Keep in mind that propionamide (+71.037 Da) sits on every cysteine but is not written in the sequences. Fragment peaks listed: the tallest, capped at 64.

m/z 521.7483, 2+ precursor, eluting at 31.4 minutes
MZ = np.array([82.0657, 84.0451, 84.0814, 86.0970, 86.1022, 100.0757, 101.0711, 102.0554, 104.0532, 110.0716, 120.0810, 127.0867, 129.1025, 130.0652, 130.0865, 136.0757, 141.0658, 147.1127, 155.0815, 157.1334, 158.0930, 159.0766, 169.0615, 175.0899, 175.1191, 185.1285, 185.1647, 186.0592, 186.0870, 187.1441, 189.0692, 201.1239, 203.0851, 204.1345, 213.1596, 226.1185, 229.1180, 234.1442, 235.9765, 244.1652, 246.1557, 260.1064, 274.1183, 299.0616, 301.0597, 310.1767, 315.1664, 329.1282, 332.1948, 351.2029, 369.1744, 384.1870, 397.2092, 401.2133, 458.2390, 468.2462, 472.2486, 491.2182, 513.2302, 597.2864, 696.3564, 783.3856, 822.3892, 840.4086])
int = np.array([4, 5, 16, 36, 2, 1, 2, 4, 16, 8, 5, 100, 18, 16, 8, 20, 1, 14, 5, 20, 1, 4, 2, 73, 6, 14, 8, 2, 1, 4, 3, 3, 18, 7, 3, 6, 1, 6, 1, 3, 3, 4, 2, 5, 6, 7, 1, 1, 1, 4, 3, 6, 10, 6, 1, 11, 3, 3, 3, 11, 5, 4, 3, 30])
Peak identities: 147.1127 = y1, 310.1767 = y2, 397.2092 = y3, 468.2462 = y4, 597.2864 = y5, 696.3564 = y6, 783.3856 = y7, 840.4086 = y8, 203.0851 = b2, 260.1064 = b3, 129.1025 = y1-H2O, 130.0865 = y1-NH3, 329.1282 = b4-H2O, 175.0899 = a2, 513.2302 = prec-NH3(2+), 84.0451 = immonium E-H2O, 84.0814 = immonium K-NH3, 102.0554 = immonium E, 104.0532 = immonium M, 136.0757 = immonium Y
Top candidate: AMGSVEASYK
How sure: 0.99
Mods: none
Monoisotopic mass: 1041.4801 Da
Error: +1.9 ppm
Bond coverage: 8 of 9
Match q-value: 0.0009
Measured neutral mass: 1041.482 Da
Peptide ends: one end was not made by the enzyme
Order not fixed by the main ion series: A1-M2

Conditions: Sample: Homo sapiens. Sample conditions: material: brain tissue, Brodmann area 39; extract: sarkosyl-insoluble fraction; clinical group: corticobasal degeneration. The protein sample was treated with trypsin for digestion. Tandem mass spectra were obtained on Q Exactive HF by means of HCD fragmentation.